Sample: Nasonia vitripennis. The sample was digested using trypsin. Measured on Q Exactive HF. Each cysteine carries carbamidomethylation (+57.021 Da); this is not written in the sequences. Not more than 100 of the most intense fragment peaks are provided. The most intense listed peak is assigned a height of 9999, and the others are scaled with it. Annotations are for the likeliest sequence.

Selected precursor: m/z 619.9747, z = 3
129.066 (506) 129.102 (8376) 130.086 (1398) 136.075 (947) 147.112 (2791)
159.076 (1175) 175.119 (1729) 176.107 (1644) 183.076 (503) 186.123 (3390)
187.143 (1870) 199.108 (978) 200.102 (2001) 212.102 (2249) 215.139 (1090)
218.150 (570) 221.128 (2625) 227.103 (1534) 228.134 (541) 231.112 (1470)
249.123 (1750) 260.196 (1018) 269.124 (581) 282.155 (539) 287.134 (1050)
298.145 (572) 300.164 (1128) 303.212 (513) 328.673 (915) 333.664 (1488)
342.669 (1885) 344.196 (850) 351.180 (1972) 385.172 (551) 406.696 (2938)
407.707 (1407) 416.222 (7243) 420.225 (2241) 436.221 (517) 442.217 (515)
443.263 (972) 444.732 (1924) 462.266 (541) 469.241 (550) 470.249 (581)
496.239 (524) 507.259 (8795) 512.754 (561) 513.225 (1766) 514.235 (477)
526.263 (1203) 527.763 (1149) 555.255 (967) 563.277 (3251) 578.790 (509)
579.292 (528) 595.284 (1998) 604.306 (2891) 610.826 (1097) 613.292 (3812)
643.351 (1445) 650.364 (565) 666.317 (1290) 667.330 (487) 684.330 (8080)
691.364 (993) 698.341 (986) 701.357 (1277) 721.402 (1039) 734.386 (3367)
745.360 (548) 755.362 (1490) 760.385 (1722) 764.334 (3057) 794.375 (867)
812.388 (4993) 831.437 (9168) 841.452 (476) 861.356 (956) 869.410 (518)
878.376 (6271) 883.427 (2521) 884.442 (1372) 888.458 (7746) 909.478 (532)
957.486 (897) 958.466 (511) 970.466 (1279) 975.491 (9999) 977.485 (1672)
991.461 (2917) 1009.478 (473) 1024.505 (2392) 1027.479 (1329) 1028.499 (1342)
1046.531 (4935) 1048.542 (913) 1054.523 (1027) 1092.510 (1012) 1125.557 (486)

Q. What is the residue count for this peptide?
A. The peptide is 19 residues long.

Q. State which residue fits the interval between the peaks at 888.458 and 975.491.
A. A gap of 87.033 fits serine (S), residue mass 87.032.

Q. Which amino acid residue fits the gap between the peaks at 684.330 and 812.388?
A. The separation is 128.058, consistent with glutamine (Q) at residue mass 128.059.

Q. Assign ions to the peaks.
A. y1 at 147.112 | y2 at 260.196 | y3 at 420.225 | y4 at 507.259 | y6 at 734.386 | y7 at 831.437 | y7 2+ at 416.222 | y8 at 888.458 | y8 2+ at 444.732 | y9 at 975.491 | y10 at 1046.531 | b4 at 300.164 | b6 at 526.263 | b7 at 613.292 | b8 at 684.330 | b8 2+ at 342.669 | b9 at 812.388 | b9 2+ at 406.696 | b10 at 883.427 | b10 2+ at 442.217 | b11 at 970.466 | b12 at 1027.479 | y1-H2O at 129.102 | y1-NH3 at 130.086 | y7-NH3 2+ at 407.707 | y8-NH3 2+ at 436.221 | y9-H2O at 957.486 | y9-NH3 at 958.466 | y11-H2O 2+ at 578.790 | b4-H2O at 282.155 | b7-H2O at 595.284 | b7-H2O 2+ at 298.145 | b8-H2O at 666.317 | b8-H2O 2+ at 333.664 | b9-H2O at 794.375 | b12-H2O at 1009.478 | b15-H2O 2+ at 667.330 | SA internal at 159.076 | GK internal at 186.123 | PE-CO internal at 199.108 | AQ internal at 200.102 | PN internal at 212.102 | PE internal at 227.103 | NI internal at 228.134 | GPN internal at 269.124 | SAQ internal at 287.134 | PESA internal at 385.172 | y11-H2O 2+ M+1 at 579.292

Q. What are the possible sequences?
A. GGGKPESAQASGPNISCLK 99%
Probably co-isolated: FTINCGTNNAK (2+, m/z 620.29): y2 at 218.150 | b2 at 249.123 | y6 at 604.306 | y7 at 764.334 | y8 at 878.376 | y9 at 991.461 | y10 at 1092.510